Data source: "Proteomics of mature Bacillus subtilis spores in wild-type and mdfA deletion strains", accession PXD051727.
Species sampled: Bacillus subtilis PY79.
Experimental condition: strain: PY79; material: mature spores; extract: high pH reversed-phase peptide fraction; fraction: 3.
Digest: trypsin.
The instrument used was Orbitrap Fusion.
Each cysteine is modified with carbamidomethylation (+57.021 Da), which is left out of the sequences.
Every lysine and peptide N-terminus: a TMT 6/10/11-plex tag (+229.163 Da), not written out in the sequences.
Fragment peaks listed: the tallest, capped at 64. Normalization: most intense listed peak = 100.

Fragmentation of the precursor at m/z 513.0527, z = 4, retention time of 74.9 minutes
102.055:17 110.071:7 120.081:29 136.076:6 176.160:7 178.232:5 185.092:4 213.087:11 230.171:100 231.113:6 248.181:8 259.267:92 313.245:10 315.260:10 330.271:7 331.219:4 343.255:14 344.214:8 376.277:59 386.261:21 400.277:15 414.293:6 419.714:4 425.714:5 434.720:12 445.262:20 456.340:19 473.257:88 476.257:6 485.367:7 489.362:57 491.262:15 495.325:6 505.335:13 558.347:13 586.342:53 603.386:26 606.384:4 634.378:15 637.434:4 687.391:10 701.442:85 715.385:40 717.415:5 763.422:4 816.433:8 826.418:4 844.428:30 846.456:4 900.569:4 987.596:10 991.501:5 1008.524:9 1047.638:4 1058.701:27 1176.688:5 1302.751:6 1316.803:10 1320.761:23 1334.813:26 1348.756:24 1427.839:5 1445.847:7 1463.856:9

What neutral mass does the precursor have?
First m/z − 1.00728, then × 4: 2048.182 Da.

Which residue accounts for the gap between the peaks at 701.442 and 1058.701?
The peaks are 357.259 apart, matching lysine (K) with a TMT 6/10/11-plex tag with residue mass 357.258.

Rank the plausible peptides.
GGELEEFKPDIK
Confidence: 99%

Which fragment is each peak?
230.171 = intact tag; 473.257 = b3; 701.442 = y4; 376.277 = y1; 489.362 = y2; 586.342 = b4; 715.385 = b5; 844.428 = b6; 120.081 = immonium F; 1058.701 = y5; 1334.813 = y7; 603.386 = y6++; 1348.756 = b8; 1320.761 = a8; 445.262 = a3; 102.055 = immonium E; 634.378 = int EFK; 558.347 = a4; 505.335 = int FK; 213.087 = int PD; 687.391 = a5; 1316.803 = y7-H2O; 1463.856 = y8; 816.433 = a6; 344.214 = b2; 1445.847 = y8-H2O; 717.415 = int FKPD; 991.501 = b7; 185.092 = int PD-CO; 763.422 = int EEFK; 826.418 = b6-H2O